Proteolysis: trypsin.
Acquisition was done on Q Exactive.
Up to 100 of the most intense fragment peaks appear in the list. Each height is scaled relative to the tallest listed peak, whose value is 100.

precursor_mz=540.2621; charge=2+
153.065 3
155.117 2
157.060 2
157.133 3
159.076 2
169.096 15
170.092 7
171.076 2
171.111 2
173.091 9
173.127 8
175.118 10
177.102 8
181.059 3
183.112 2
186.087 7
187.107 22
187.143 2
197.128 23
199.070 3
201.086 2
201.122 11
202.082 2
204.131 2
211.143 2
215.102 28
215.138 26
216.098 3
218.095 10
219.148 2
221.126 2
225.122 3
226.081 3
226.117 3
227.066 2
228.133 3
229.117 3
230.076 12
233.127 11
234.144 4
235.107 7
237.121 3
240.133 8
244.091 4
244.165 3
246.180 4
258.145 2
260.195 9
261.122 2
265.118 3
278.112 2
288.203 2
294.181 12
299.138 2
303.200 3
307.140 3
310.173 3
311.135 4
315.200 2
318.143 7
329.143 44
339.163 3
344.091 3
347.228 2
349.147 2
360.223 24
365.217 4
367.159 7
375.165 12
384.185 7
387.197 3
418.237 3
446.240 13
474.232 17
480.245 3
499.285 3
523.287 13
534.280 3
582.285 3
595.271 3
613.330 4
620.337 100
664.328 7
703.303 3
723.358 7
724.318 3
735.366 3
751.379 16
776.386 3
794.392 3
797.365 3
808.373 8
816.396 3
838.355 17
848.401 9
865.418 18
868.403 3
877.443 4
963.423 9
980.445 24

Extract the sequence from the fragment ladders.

Since the precursor at m/z 540.2621 has charge 2+, its neutral mass is 1078.510 Da.

In the y series, reading runs from the C-terminus and begins at water plus a proton (19.018):
y2 246.180: +227.162 = a gap, perhaps K + V
y3 303.200: +57.020 = G
y4 360.223: +57.023 = G
y5 523.287: +163.064 = Y
y6 620.337: +97.050 = P
y7 751.379: +131.042 = M
y8 865.418: +114.039 = N
y9 980.445: +115.027 = D
How far from the last y ion to MH+? 99.07 = V

b-ion series, N-terminus onward, starting at 1.007 (a proton):
b2 215.102: +214.095 = a gap, perhaps D + V
b3 329.143: +114.041 = N

From these steps alone: VDNMPYGG(227.162 Da).

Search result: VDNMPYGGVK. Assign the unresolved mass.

VK accounts for the 227.162 gap (calc. 227.163).
The peptide's calculated mass is 1078.512 Da.

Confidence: very high
Fragment ions: {"y2": 246.180, "y3": 303.200, "y4": 360.223, "y5": 523.287, "y6": 620.337, "y7": 751.379, "y8": 865.418, "y9": 980.445, "b2": 215.102, "b3": 329.143, "y8-NH3": 848.401, "y9-NH3": 963.423, "b3-H2O": 311.135, "a2": 187.107, "int. DN-CO": 202.082, "int. DN": 230.076, "int. PY-CO": 233.127, "int. PY": 261.122, "int. YGG": 278.112, "int. PYG": 318.143, "int. PYGG": 375.165, "int. PYGGV": 474.232}